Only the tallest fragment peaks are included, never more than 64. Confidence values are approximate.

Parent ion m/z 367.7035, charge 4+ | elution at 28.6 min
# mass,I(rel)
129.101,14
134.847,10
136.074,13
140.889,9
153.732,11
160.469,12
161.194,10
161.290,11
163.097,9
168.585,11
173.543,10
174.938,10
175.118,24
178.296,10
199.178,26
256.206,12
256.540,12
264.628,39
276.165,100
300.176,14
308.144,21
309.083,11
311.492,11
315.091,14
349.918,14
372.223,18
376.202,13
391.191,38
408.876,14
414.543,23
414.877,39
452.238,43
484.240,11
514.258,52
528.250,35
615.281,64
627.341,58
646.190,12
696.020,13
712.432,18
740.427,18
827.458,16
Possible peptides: {"LIDREIISHDTR": "very strong"}
Elemental formula: C62H106N20O21; Calculated mass: 1466.7841 Da; Precursor mass error: +0.5 ppm; Intensity explained: 62%; Cleavages seen: 10 of 11; Organism: Homo sapiens; Measured neutral mass: 1466.785 Da; Stretches of unproven order: R4-E5
Peak annotations:
276.17,y2
615.28,y5
627.34,b5
514.26,internal IDRE
452.24,y11³⁺
264.63,y4²⁺
391.19,y3
528.25,y4
199.18,a2
175.12,y1
414.54,y10³⁺
308.14,y5²⁺
712.43,a6
740.43,b6
376.20,y9³⁺

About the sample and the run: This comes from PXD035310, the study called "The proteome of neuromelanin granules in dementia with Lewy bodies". The sample was taken from Homo sapiens. Exploratory study of the proteome of neuromelanin granules and the surrounding substantia nigra tissue, isolated by laser microdissection from post-mortem brains of dementia with Lewy bodies cases and healthy controls. Global label-free data-dependent proteomics was validated by targeted parallel reaction monitoring. The proteins were cleaved with trypsin. Spectra were acquired by HCD fragmentation; the instrument was Orbitrap Fusion Lumos.